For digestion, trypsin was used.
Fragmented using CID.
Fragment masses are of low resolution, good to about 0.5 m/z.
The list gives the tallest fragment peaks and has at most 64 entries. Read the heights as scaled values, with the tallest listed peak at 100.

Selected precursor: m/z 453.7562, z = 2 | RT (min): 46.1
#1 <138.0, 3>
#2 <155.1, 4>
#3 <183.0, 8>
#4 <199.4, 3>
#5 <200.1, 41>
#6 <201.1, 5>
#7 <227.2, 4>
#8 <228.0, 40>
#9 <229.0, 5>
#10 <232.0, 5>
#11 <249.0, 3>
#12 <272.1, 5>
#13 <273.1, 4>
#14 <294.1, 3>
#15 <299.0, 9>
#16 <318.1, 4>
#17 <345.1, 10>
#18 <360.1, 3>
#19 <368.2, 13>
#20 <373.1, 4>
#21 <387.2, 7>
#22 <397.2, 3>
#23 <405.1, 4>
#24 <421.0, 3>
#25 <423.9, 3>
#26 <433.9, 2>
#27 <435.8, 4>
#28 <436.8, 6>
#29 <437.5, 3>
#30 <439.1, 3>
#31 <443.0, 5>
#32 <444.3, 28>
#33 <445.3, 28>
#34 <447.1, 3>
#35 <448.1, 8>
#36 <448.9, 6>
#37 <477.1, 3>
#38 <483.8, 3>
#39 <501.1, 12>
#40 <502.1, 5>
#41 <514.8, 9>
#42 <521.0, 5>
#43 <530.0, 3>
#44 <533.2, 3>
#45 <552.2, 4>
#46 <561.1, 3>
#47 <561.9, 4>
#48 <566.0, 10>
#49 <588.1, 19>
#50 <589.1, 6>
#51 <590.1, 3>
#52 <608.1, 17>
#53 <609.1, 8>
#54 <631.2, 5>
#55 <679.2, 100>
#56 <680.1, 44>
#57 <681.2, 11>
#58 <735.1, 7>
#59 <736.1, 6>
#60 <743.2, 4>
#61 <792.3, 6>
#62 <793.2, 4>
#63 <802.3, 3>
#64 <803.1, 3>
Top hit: NLASNLFK
Assignment confidence: highly likely, 90%
Elemental formula: C41H67N11O12; Calculated mass: 905.4971 Da; Explained intensity: 52%; Order not shown by the fragments: S4-L6, F7-K8
Peak identities: y_2 (294.1) | y_5 (608.1) | y_6 (679.2) | y_7 (792.3) | b_2 (228.0) | b_3 (299.0) | b_4-H2O (368.2) | b_7-NH3 (743.2) | a_2 (200.1) | precursor-H2O++ (444.3) | y_5 isotope (609.1) | y_6 isotope (680.1)